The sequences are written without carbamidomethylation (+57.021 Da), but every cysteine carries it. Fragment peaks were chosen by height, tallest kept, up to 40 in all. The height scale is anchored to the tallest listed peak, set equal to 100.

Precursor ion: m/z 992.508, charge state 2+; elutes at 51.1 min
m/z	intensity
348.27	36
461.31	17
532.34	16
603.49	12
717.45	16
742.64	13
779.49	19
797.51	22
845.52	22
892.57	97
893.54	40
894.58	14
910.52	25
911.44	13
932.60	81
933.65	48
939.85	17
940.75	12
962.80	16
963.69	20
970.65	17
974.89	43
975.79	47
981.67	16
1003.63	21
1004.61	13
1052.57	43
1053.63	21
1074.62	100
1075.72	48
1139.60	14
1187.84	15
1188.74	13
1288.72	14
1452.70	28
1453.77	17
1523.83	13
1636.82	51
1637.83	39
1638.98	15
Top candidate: (-17.03)-QAAAAATQTIAASQNAAISNK
Match probability: 0.99
Modified residues: cyclisation to pyroglutamate on the N-terminus; Theoretical neutral mass: 1983.0021 Da; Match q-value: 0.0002; Protein's organism: Mus musculus; Precursor neutral mass: 1983.001 Da; Order not fixed by the main ion series: Q1-Q8, S19-K21
Fragment ions: 348.27 y(3); 461.31 y(4); 532.34 y(5); 603.49 y(6); 717.45 y(7); 779.49 b(9)-H2O; 797.51 b(9); 845.52 y(8); 892.57 b(10)-H2O or y(19)-H2O^2+; 910.52 b(10); 911.44 b(10) 13C; 932.60 y(9); 933.65 y(9) 13C; 963.69 b(11)-H2O; 981.67 b(11); 1003.63 y(10); 1004.61 y(10) 13C; 1052.57 b(12); 1053.63 b(12) 13C; 1074.62 y(11); 1075.72 y(11) 13C; 1139.60 b(13); 1187.84 y(12); 1188.74 y(12) 13C; 1288.72 y(13); 1452.70 b(16); 1453.77 b(16) 13C; 1523.83 b(17); 1636.82 b(18); 1637.83 b(18) 13C

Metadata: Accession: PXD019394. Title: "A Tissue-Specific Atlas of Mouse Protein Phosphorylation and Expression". Sampled organism(s): Mus musculus. Experimental condition: run type: fraction series; material: brain; extract: whole proteome, in-gel tryptic digest; fraction: 2. enzyme=trypsin. The measurements used LTQ Orbitrap as the mass spectrometer and CID for fragmentation. Expect fragment mass errors of up to 0.5 m/z.